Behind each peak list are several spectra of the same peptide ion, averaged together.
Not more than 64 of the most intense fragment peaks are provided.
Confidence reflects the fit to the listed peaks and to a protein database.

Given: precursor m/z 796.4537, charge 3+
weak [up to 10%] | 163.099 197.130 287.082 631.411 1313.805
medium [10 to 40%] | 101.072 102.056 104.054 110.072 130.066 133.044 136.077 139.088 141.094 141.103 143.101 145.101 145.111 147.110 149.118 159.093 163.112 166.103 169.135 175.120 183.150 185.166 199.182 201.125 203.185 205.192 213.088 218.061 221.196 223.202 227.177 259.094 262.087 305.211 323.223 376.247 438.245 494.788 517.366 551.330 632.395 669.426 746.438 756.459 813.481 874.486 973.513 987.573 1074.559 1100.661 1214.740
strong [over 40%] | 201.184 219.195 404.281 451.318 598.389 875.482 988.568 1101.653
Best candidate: (+304.21)-VLN(+0.98)NEIILVTC(+57.02)GSAFK(+304.21) (0.50); else (+304.21)-VLNN(+0.98)EIILVTC(+57.02)GSAFK(+304.21) (0.45)
Positional isomers that this scan does not fully resolve.
Protein: Elongation factor G (fusA, P0A6M8)
Interpreted peaks under the best match: {"102.06": "imm(E)", "133.04": "imm(C(cam))", "199.18": "II-CO internal", "201.13": "VT internal", "218.06": "C(+57.02)G internal", "227.18": "II internal", "262.09": "TC(+57.02) internal", "305.21": "cleaved tag", "404.28": "b1", "451.32": "y1", "517.37": "b2", "598.39": "y2", "632.40": "b3", "669.43": "y3", "746.44": "b4", "756.46": "y4", "813.48": "y5", "875.48": "b5", "973.51": "y6", "988.57": "b6", "1074.56": "y7", "1101.65": "b7", "1214.74": "b8", "1313.81": "b9"}

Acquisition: Sample source (organism): Escherichia coli. MS/MS fragmentation: HCD.